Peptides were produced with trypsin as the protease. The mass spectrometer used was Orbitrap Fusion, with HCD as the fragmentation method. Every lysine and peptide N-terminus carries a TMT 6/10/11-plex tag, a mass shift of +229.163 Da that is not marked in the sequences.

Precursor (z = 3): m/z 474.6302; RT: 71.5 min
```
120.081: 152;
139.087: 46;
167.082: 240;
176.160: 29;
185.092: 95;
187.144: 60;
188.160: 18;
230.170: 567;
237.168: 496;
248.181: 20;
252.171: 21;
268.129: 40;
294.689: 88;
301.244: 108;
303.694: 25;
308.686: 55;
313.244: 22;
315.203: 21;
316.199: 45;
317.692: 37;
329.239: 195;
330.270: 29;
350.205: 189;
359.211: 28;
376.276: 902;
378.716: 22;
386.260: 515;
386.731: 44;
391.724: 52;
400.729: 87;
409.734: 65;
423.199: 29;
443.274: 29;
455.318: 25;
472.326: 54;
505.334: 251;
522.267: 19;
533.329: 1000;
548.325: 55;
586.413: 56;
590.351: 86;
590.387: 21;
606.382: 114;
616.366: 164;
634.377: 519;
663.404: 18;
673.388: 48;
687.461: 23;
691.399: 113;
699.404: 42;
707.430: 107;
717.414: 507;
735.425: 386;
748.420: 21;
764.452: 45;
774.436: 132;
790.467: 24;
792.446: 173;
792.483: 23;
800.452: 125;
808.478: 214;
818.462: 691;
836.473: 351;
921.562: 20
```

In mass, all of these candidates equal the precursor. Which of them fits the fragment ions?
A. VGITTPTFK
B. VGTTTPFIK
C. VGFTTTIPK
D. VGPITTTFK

(C)
b and y ions with a match: 3 for A, 3 for B, 10 for C and 3 for D.

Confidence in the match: 0.99
Ion assignments: imm(F) (120.081); intact tag (230.170); y2 2+ (237.168); a1 (301.244); b1 (329.239); y1 (376.276); b2 (386.260); y2-H2O (455.318); a3 (505.334); b3 (533.329); y3 (586.413); a4 (606.382); b4-H2O (616.366); b4 (634.377); y4 (687.461); a5 (707.430); b5-H2O (717.414); b5 (735.425); a6 (808.478); b6-H2O (818.462); b6 (836.473)